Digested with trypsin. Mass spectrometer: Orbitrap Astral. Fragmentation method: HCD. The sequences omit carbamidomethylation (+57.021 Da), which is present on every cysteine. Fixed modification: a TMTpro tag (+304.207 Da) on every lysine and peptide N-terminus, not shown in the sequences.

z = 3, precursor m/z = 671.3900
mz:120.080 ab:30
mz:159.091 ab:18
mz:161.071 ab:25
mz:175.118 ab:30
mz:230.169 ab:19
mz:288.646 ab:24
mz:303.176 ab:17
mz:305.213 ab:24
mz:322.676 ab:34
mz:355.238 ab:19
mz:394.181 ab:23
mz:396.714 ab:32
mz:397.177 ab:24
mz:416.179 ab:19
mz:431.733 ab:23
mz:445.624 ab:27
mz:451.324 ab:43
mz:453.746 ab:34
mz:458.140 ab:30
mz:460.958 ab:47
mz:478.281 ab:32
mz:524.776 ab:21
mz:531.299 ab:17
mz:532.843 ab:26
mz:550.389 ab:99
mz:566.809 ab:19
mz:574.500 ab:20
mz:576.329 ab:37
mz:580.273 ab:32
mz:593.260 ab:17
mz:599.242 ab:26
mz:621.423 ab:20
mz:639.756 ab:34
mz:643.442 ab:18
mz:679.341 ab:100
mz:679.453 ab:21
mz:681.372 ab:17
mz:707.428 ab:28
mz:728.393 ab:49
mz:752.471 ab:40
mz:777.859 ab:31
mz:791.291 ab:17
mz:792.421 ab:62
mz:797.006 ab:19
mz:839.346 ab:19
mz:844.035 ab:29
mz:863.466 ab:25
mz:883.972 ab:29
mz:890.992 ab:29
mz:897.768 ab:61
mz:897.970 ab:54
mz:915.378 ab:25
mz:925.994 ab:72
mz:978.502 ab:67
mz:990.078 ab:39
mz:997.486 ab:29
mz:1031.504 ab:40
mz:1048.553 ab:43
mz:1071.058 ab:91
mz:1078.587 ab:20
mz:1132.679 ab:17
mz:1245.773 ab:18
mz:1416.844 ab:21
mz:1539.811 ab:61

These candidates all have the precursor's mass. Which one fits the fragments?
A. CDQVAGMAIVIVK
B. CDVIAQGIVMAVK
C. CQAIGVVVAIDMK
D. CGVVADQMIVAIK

Candidate B, CDVIAQGIVMAVK. b and y ions matched to peaks: 3 for A, 9 for B, 1 for C and 1 for D.

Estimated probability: 99%
Labelled peaks:
| m/z | ion |
|---|---|
| 451.32 | y1 |
| 550.39 | y2 |
| 621.42 | y3 |
| 752.47 | y4 |
| 580.27 | b2 |
| 679.34 | b3 |
| 792.42 | b4 |
| 863.47 | b5 |
| 1048.55 | b7 |
| 1132.68 | y8-NH3 |
| 1031.50 | b7-NH3 |
| 305.21 | intact tag |